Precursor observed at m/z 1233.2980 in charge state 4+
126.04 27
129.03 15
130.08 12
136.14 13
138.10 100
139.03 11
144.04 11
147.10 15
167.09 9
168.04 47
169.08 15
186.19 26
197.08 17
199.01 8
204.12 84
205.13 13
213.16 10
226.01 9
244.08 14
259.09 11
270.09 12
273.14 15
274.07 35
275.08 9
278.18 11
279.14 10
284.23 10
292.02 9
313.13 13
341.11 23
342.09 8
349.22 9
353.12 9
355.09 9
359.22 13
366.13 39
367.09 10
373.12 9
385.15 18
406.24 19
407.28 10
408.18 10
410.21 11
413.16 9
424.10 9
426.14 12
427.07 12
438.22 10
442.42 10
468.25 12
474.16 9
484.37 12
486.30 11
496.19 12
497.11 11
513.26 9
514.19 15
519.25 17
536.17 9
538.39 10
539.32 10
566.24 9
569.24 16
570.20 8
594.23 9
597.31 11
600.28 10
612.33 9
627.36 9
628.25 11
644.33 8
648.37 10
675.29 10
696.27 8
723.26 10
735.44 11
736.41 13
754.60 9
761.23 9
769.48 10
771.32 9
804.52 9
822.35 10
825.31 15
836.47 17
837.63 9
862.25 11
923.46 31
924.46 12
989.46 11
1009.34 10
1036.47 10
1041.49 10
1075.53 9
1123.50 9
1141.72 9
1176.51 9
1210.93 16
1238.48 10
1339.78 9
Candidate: no confident match
Measured neutral mass: 4929.163 Da

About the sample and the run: The sample derives from Mus musculus. The instrument was Orbitrap Fusion Lumos. MS2 resolution: low (0.5 m/z tolerance).